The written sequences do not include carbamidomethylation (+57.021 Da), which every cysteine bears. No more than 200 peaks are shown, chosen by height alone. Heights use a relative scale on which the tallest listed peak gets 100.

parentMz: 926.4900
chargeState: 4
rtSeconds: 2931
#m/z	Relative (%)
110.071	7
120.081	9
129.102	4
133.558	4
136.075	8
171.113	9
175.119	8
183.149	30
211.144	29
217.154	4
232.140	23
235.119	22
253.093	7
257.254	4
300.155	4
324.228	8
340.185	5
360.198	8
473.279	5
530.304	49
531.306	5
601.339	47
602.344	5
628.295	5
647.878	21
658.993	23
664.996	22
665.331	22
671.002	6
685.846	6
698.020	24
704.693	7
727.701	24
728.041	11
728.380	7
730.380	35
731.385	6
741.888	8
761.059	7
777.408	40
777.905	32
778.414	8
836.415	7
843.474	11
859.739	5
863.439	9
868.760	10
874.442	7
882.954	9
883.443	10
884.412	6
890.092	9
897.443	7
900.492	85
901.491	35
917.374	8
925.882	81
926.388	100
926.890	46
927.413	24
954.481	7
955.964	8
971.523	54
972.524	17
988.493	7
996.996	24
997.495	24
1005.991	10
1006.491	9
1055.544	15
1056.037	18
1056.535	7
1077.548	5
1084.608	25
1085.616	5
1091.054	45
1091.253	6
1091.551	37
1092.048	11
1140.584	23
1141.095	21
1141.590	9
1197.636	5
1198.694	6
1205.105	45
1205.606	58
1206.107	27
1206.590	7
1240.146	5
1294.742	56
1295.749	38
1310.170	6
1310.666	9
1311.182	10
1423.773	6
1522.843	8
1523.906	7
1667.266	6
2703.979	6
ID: HDVREGKEYGVVLAPDGSTVAVEPLLAGLEAGLQGR (confident, 99%)
Modified residues: none
Calculated mass: 3701.9377 Da
Backbone bonds with an ion: 20 of 35
Protein: N-acetylmuramoyl-L-alanine amidase (PGLYRP2, Q96PD5)
Neutral mass: 3701.931 Da
Order taken from the database: H1-D2, V3-L13, P15-D16, G17-T19, P24-L25
Peaks accounted for:
- immonium H, 110.071
- immonium Y, 136.075
- internal-VA, 171.113
- y1, 175.119
- internal-PL-CO, 183.149
- internal-PL, 211.144
- y2, 232.140
- b2, 253.093
- internal-AVE, 300.155
- internal-PLL, 324.228
- internal-EPL, 340.185
- y3, 360.198
- y4, 473.279
- y5, 530.304
- y5 isotope, 531.306
- y6, 601.339
- y6 isotope, 602.344
- y13++, 647.878
- b19+++, 671.002
- b21+++, 727.701
- b21+++ isotope, 728.041
- b21+++ 2nd isotope, 728.380
- y7, 730.380
- y7 isotope, 731.385
- b13++, 741.888
- b14++, 777.408
- b14++ isotope, 777.905
- y8, 843.474
- b16-H2O++, 874.442
- b16++, 883.443
- y9, 900.492
- y9 isotope, 901.491
- y10, 971.523
- y10 isotope, 972.524
- b19-H2O++, 996.996
- b19-H2O++ isotope, 997.495
- b19++, 1005.991
- b19++ isotope, 1006.491
- b20++, 1055.544
- b20++ isotope, 1056.037
- b20++ 2nd isotope, 1056.535
- b32+++, 1077.548
- y11, 1084.608
- y11 isotope, 1085.616
- b21++, 1091.054
- b21++ isotope, 1091.551
- b21++ 2nd isotope, 1092.048
- b22++, 1140.584
- b22++ isotope, 1141.095
- b22++ 2nd isotope, 1141.590
- b23++, 1205.105
- b23++ isotope, 1205.606
- b23++ 2nd isotope, 1206.107
- y13, 1294.742
- y13 isotope, 1295.749
- b25++, 1310.170
- b25++ isotope, 1310.666
- y14, 1423.773
- y15, 1522.843

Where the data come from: The sample analysed here came from Homo sapiens. Recorded for this sample: material: urine; clinical group: healthy; extract: protein fraction (ultrafiltration retentate, digested); fraction: fraction 7-9; method: LC-MS/MS, Q Exactive. Fragmentation = HCD.